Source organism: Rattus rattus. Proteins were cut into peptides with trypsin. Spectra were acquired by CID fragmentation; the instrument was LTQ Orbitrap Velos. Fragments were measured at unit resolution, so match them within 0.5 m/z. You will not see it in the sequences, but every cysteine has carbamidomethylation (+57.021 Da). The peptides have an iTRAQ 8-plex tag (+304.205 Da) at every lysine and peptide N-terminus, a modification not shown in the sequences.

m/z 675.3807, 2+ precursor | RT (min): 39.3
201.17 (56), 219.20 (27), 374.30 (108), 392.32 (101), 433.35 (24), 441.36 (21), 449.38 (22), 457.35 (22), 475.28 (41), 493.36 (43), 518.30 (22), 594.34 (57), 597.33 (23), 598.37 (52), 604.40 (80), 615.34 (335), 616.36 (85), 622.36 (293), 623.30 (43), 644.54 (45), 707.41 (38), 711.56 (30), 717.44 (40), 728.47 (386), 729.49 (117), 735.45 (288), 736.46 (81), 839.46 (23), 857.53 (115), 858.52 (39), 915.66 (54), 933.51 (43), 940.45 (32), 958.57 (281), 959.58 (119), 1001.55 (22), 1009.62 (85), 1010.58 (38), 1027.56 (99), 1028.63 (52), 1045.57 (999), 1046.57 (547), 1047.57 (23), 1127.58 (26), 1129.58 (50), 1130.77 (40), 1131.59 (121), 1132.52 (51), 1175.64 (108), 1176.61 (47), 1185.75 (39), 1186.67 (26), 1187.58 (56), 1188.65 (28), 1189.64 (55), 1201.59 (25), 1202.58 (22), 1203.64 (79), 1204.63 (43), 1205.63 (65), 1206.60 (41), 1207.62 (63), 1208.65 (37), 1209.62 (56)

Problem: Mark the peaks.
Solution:
518.30 y4
615.34 y5 +P
728.47 y6 +L
857.53 y7 +E
958.57 y8 +T
392.32 b1 +S
493.36 b2 +T
622.36 b3 +E
735.45 b4 +L
933.51 b6 +PT
1175.64 b8 +LE
597.33 y5-18
598.37 y5-17
839.46 y7-18
940.45 y8-18
475.28 b2-18
604.40 b3-18
717.44 b4-18
915.66 b6-18
594.34 a3
707.41 a4
616.36 y5 isotope
623.30 b3 isotope
729.49 y6 isotope
736.46 b4 isotope
858.52 y7 isotope
959.58 y8 isotope
1176.61 b8 isotope

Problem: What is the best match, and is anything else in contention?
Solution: STELPTLER, secure

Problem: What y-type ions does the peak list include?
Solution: y4, y5, y6, y7 and y8.

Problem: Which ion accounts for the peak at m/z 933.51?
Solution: It is b6 at m/z 933.51: the first 6 residues (STELPT), charge 1+.